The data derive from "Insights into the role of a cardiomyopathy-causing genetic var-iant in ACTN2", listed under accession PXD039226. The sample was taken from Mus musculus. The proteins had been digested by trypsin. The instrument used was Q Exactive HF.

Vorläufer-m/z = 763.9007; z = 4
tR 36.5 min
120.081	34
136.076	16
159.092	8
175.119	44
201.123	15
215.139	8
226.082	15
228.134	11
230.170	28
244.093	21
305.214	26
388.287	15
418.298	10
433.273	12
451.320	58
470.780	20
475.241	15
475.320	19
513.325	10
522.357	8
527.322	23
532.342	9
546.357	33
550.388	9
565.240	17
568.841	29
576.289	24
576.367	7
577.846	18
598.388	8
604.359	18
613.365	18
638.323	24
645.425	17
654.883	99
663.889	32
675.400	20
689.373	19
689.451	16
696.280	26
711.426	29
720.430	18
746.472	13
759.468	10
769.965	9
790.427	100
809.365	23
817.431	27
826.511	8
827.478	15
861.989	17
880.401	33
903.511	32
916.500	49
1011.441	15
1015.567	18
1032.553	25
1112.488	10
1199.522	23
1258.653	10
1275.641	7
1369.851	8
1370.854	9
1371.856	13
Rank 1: [TMTpro]-LGTLHGGLTATLVDSISTMALMC[Carbamidomethyl]TER (confidence 0.99)
Modified residues: a TMTpro tag on the N-terminus and carbamidomethylation on C23
Calculated mass: 3051.5728 Da
Mass error: +0.3 ppm
Intensity explained: 48%
Bonds covered: 21 of 25
Taxon: Mus musculus
Interpreted peaks: 175.119 (y1); 201.123 (internal SI); 215.139 (internal TL); 228.134 (internal GGL); 305.214 (cleaved tag); 418.298 (b1); 470.780 (b7^2); 475.320 (b2); 527.322 (b8^2); 565.240 (y4); 568.841 (b9-18^2); 576.367 (b3); 577.846 (b9^2); 604.359 (b10-18^2); 613.365 (b10^2); 654.883 (b11-18^2); 663.889 (b11^2); 689.451 (b4); 696.280 (y5); 711.426 (b12-18^2); 720.430 (b12^2); 769.965 (b13^2); 809.365 (y6); 826.511 (b5); 827.478 (b14^2); 861.989 (b15-18^2); 880.401 (y7); 1011.441 (y8); 1112.488 (y9); 1199.522 (y10)